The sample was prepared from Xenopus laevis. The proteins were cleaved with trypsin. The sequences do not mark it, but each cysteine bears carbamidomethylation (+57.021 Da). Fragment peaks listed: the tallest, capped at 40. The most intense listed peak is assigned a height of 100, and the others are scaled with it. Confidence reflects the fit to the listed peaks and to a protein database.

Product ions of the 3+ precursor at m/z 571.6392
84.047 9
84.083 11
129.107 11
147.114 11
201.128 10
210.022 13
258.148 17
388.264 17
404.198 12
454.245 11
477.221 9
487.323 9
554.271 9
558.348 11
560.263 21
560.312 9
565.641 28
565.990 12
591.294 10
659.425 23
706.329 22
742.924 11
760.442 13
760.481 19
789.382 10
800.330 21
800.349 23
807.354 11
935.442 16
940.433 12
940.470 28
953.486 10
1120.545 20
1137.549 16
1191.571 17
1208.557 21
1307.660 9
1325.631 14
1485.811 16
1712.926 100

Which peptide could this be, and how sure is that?
EVSRHDTQTTAVLQK [very strong]

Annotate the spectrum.
immonium E-H2O 84.047; immonium K-NH3 84.083; y1 147.114; a2 201.128; y2-NH3 258.148; y3 388.264; b7-H2O^2+ 404.198; b4-H2O 454.245; b8^2+ 477.221; y4 487.323; y5 558.348; p-H2O^3+ 565.641; b5-H2O 591.294; y6 659.425; b6-H2O 706.329; y13^2+ 742.924; y7 760.442; b7-H2O 807.354; b8-H2O 935.442; b10-H2O 1137.549; b11-H2O 1208.557; b12-H2O 1307.660; b12 1325.631

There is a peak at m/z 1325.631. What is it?
m/z 1325.631 represents b12, namely the first 12 residues (EVSRHDTQTTAV), charge 1+.

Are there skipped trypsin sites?
Missed after R4; count 1.

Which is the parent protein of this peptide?
LOC398743 protein (upk3a.L, Q75W53), residues 226 to 240.

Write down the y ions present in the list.
y1, y3, y4, y5, y6, y7 and y13.